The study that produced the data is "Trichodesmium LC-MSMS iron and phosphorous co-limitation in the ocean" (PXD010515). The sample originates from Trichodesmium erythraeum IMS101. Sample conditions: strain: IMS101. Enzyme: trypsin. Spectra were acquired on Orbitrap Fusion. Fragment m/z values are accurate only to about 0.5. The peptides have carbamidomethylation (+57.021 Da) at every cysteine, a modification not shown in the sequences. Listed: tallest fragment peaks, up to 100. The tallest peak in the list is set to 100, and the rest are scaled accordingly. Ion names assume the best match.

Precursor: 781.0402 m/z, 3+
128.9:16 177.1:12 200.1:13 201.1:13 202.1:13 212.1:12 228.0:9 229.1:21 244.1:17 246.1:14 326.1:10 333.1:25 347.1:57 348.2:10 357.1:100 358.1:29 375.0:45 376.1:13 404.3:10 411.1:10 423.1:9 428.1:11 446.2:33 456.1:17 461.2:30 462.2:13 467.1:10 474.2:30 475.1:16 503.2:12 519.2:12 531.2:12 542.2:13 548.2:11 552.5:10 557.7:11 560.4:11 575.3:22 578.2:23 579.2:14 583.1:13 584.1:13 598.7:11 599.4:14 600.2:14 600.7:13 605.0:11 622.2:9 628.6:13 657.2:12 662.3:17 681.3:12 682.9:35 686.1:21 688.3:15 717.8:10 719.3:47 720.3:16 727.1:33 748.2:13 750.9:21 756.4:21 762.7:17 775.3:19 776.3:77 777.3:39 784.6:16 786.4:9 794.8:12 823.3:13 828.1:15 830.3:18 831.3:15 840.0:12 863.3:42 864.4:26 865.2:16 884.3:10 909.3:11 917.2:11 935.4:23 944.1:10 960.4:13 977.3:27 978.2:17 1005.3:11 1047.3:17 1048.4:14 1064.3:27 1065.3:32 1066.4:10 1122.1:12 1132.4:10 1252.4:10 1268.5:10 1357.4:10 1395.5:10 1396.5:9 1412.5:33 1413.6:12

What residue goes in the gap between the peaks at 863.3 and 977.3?
Delta = 114.0; match: asparagine (N) (residue mass 114.0).

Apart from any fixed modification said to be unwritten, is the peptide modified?
No modifications to list.

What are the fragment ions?
| m/z | ion |
|---|---|
| 246.1 | y2 +VK |
| 333.1 | y3 +S |
| 404.3 | y4 +A |
| 461.2 | y5 +G |
| 575.3 | y6 +N |
| 662.3 | y7 +S |
| 719.3 | y8 +G |
| 776.3 | y9 +G |
| 863.3 | y10 +S |
| 977.3 | y11 +N |
| 1064.3 | y12 +S |
| 1268.5 | y14 +GF |
| 1412.5 | y16 +GS |
| 756.4 | y17++ +V |
| 229.1 | b2 +LD |
| 357.1 | b3 +Q |
| 456.1 | b4 +V |
| 830.3 | b8 |
| 682.9 | b14++ |
| 884.3 | b19++ |
| 1395.5 | y16-NH3 |
| 201.1 | a2 |
| 428.1 | a4 |
| 960.4 | b21-H2O++ or y11-NH3 |
| 358.1 | b3 isotope |
| 720.3 | y8 isotope |
| 777.3 | y9 isotope |
| 864.4 | y10 isotope |
| 978.2 | y11 isotope |
| 1396.5 | y16-NH3 isotope |
| 1413.6 | y16 isotope |

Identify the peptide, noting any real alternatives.
* LDQVPGGYVGSGFSNSGGSNGASVK: firm